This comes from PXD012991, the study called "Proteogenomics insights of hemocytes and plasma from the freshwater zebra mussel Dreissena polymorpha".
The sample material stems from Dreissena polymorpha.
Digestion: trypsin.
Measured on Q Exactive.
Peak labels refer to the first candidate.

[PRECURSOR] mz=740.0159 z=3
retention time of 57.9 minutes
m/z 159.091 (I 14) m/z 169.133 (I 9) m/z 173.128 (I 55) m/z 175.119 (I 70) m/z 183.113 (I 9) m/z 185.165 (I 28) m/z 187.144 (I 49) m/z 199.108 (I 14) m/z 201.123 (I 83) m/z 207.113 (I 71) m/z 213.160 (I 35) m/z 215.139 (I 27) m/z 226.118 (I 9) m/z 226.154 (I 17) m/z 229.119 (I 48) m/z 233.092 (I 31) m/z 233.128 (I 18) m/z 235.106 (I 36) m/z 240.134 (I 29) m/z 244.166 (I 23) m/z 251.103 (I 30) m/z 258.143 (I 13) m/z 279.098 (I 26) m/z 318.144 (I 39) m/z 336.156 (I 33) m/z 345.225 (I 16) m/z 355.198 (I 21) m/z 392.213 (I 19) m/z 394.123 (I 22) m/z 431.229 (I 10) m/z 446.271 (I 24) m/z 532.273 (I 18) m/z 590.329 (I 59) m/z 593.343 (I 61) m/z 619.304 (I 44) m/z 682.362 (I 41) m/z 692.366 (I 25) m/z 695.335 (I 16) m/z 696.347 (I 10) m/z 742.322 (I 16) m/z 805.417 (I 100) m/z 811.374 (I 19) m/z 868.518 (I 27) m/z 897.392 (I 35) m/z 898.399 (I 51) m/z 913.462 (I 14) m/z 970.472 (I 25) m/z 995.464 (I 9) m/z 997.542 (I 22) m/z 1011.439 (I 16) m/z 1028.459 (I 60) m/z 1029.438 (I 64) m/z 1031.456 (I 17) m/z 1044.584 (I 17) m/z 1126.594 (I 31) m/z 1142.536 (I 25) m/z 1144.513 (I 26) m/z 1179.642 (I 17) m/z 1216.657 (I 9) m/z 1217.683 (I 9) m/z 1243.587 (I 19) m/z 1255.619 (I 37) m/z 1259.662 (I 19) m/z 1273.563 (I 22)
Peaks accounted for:
- 175.119: y1
- 251.103: a2
- 279.098: b2
- 345.225: y3
- 355.198: int(PEK)
- 394.123: b3
- 446.271: y4
- 593.343: y5
- 619.304: y10-H2O^2
- 692.366: y11^2
- 742.322: int(PEKEEE)
- 805.417: y13^2
- 868.518: y7
- 970.472: y16^2
- 997.542: y8
- 1126.594: y9
- 1255.619: y10
ID: YDDTNPEKEEEKFFTGIR (very high)
Modified residues: none; Mass error: +1.5 ppm; Explained intensity: 31%; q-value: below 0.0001; Neutral mass: 2217.026 Da